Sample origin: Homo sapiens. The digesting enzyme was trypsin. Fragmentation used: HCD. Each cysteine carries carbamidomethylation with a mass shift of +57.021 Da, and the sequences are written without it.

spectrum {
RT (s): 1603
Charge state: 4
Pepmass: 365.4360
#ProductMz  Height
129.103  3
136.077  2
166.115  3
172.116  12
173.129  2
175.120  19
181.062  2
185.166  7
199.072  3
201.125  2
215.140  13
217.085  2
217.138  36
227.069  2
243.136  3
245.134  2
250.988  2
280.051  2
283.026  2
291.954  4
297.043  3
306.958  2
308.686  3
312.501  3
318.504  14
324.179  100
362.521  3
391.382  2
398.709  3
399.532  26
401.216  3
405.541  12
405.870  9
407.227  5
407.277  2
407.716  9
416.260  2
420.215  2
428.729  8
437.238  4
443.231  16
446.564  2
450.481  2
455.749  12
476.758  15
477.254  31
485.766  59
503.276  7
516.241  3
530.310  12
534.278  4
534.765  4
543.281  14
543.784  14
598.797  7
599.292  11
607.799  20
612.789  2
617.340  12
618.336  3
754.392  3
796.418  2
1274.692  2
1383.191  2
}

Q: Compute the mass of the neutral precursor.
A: 1457.715 Da, from (m/z − 1.00728) × 4.

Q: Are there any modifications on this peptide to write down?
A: No, there is none to report.

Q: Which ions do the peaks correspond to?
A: 166.115 y2++, 175.120 y1+, 215.140 internal-LE-CO, 217.138 a2+, 243.136 internal-LE, 245.134 b2+, 308.686 y4++, 324.179 y7+++, 362.521 y8+++, 405.541 y9+++, 428.729 y6-NH3++, 437.238 y6++, 443.231 y10+++, 476.758 y7-H2O++, 477.254 y7-NH3++, 485.766 y7++, 534.278 y8-H2O++, 534.765 y8-NH3++, 543.281 y8++, 543.784 y8++ 13C, 598.797 y9-H2O++, 599.292 y9-NH3++, 607.799 y9++

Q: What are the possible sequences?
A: {"MLEDPQERERR": 0.99}

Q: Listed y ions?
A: y1, y2, y4, y6, y7, y8, y9 and y10.